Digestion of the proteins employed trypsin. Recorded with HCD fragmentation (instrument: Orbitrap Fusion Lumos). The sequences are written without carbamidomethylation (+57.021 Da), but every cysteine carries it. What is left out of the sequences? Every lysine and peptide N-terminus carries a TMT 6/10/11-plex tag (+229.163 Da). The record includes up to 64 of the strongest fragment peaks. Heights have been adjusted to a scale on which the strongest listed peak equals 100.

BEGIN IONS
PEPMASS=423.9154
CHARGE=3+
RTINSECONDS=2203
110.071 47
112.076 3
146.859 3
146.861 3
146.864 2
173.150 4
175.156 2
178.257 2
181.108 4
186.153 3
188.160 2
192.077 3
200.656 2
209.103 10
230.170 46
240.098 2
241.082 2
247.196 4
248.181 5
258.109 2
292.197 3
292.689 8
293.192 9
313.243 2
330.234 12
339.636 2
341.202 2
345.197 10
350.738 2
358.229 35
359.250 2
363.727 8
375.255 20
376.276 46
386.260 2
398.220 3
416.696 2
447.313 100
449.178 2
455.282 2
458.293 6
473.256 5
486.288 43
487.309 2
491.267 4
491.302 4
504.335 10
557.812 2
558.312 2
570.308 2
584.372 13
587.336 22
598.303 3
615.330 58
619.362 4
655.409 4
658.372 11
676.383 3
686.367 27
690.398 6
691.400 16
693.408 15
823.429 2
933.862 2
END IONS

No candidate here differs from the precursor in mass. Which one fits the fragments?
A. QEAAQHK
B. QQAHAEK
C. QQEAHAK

Answer: C

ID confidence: high, 99%
Annotated peaks: 376.276 y_1 +K, 447.313 y_2 +A, 584.372 y_3 +H, 292.689 y_3++, 655.409 y_4 +A, 358.229 b_1 +Q, 486.288 b_2 +Q, 615.330 b_3 +E, 686.367 b_4 +A, 823.429 b_5 +H, 359.250 y_1-NH3, 598.303 b_3-NH3, 330.234 a_1, 458.293 a_2, 587.336 a_3, 658.372 a_4, 181.108 int. AH-CO, 209.103 int. AH, 240.098 int. QE-H2O, 258.109 int. QE, 110.071 imm. H, 230.170 tag ion